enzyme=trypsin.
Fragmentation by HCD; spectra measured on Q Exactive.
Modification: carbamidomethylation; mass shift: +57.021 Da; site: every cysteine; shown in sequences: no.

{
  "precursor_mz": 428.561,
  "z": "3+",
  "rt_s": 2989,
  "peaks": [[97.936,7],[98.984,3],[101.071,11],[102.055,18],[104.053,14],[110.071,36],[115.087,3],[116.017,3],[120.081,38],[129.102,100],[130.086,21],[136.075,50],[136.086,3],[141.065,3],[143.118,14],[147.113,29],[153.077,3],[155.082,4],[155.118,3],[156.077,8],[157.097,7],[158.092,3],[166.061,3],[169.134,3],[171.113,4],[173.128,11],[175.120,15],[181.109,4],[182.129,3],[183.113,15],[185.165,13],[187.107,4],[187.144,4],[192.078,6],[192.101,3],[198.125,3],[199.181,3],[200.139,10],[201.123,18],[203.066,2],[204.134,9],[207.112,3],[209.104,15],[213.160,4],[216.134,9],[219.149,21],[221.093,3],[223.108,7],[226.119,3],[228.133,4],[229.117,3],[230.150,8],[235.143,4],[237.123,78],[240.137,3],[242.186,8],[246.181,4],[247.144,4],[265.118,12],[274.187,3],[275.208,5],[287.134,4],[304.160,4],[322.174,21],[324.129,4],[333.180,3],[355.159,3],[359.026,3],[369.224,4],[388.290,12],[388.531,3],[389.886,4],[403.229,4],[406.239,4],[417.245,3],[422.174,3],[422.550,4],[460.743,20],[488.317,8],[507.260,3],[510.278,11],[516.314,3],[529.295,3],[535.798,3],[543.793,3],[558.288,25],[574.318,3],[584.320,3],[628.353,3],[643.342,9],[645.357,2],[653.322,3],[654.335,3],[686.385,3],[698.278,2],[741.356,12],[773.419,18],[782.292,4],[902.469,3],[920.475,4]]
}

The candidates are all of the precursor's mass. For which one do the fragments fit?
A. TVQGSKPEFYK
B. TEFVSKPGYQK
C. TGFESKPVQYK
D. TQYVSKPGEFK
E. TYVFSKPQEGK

It is E, TYVFSKPQEGK.

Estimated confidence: 99%
Annotation:
101.071	imm(Q)
102.055	imm(E)
120.081	imm(F)
129.102	y1-18
130.086	y1-17
136.075	imm(Y)
147.113	y1
187.107	y2-17
204.134	y2
237.123	a2
265.118	b2
333.180	y3
355.159	internal PQE
422.550	p-18^3
460.743	y8^2
510.278	y9^2
558.288	y5
686.385	y6
773.419	y7
902.469	y8-18
920.475	y8